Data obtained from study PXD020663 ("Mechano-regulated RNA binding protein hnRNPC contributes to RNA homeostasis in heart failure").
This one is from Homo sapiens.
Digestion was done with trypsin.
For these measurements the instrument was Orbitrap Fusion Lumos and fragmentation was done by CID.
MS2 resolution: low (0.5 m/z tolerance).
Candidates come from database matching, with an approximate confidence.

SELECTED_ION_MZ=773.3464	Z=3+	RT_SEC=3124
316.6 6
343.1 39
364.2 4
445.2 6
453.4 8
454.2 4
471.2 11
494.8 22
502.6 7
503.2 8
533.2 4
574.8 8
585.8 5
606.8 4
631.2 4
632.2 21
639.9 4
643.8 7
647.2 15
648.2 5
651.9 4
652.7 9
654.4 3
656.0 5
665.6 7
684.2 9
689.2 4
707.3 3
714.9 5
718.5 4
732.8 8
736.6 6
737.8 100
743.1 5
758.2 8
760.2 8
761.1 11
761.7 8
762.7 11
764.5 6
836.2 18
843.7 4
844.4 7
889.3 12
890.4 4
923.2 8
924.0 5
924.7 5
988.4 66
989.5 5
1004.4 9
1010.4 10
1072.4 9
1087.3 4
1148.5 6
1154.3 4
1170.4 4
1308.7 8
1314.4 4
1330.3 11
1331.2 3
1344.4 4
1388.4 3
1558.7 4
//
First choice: no peptide assigned